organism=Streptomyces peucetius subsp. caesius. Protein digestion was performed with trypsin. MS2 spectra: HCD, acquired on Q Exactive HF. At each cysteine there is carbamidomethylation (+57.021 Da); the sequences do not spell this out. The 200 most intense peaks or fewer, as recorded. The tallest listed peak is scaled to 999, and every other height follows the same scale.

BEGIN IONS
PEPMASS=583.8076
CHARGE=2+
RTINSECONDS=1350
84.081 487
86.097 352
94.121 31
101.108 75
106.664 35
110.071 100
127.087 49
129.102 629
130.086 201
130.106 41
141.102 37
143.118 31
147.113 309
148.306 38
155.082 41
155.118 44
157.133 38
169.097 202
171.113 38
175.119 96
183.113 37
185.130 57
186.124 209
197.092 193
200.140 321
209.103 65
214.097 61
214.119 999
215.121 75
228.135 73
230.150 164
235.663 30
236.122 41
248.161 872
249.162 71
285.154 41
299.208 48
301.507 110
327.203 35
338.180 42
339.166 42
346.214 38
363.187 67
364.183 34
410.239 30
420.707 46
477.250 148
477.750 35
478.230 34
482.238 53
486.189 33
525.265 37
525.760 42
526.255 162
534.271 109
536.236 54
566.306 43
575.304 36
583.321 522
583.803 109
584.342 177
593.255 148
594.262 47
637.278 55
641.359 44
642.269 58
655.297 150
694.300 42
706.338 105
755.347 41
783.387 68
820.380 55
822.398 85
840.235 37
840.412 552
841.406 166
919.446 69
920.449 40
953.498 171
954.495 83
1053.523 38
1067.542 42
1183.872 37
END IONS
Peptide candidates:
1. VNIGKEYDTK (confidence 99%)
Monoisotopic mass: 1165.5979 Da
Precursor error: +2.4 ppm
Intensity explained: 72%
Taxon: Streptomyces peucetius
Neutral mass: 1165.601 Da
Identified fragments: 84.08 -> imm. K-NH3; 86.10 -> imm. L/I; 101.11 -> imm. K; 129.10 -> y1-H2O; 130.09 -> y1-NH3; 130.11 -> y1-H2O 13C; 143.12 -> internal IG-CO; 147.11 -> y1; 171.11 -> internal IG; 186.12 -> a2; 197.09 -> b2-NH3; 200.14 -> internal NI-CO; 214.12 -> b2; 215.12 -> b2 13C; 228.14 -> internal NI; 230.15 -> y2-H2O; 248.16 -> y2; 249.16 -> y2 13C; 285.15 -> internal NIG; 299.21 -> a3; 327.20 -> b3; 363.19 -> y3; 420.71 -> y7^2; 477.25 -> y8^2; 477.75 -> y8^2 13C; 478.23 -> internal GKEY; 525.27 -> y9-H2O^2; 525.76 -> y9-NH3^2; 526.26 -> y4; 534.27 -> y9^2; 536.24 -> internal KEYD; 583.80 -> parent^2; 637.28 -> y5-H2O; 641.36 -> b6; 655.30 -> y5; 783.39 -> y6; 822.40 -> y7-H2O; 840.41 -> y7; 919.45 -> b8; 920.45 -> b8 13C; 953.50 -> y8; 954.50 -> y8 13C; 1067.54 -> y9